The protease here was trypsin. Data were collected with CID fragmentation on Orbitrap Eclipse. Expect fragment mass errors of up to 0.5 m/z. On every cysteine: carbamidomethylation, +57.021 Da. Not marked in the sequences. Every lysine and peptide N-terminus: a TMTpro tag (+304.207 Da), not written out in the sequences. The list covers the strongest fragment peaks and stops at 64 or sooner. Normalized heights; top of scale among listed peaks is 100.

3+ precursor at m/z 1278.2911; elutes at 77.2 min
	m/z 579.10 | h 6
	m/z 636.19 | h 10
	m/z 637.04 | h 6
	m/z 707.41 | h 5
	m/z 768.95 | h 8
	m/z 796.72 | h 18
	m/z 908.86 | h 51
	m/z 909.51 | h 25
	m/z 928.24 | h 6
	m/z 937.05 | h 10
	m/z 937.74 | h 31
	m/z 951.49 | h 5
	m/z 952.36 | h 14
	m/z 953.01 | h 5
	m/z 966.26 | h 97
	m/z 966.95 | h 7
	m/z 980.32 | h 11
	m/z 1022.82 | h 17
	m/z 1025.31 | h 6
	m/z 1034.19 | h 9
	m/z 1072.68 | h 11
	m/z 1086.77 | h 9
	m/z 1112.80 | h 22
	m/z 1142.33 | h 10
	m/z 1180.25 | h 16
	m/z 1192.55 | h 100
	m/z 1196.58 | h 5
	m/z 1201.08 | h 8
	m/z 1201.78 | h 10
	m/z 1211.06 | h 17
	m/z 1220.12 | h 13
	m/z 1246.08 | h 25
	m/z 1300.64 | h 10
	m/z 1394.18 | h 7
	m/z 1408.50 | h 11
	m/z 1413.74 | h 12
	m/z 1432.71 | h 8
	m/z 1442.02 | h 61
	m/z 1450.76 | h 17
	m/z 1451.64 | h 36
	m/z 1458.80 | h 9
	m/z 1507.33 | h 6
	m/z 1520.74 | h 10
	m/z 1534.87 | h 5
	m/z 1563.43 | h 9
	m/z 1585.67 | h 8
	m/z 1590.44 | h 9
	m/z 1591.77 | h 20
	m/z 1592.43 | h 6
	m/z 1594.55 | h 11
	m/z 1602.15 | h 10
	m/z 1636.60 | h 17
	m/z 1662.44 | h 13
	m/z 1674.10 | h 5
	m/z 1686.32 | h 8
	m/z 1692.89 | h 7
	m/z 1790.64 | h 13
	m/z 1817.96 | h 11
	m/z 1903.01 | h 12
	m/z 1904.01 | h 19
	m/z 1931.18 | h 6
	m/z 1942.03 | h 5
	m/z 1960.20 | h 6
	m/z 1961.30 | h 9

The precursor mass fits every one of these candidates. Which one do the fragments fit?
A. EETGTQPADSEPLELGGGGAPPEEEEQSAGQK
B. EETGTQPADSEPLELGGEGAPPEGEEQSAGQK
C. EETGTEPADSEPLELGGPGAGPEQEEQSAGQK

Candidate C, EETGTEPADSEPLELGGPGAGPEQEEQSAGQK.

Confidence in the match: 99%
Peak labels:
* 1192.55 = y21^2
* 966.26 = y17^2
* 1442.02 = y26^2
* 908.86 = y15^2
* 937.74 = y16^2
* 1112.80 = b20-18^2
* 1591.77 = y12
* 796.72 = y12^2
* 1450.76 = b11
* 1022.82 = y18^2
* 1903.01 = b15
* 980.32 = b16^2
* 1300.64 = y23^2
* 636.19 = y3 or a3
* 1590.44 = b29-18^2
* 1585.67 = y29^2
* 1931.18 = y17
* 707.41 = y4
* 1534.87 = y11
* 1942.03 = b16-18
* 951.49 = b6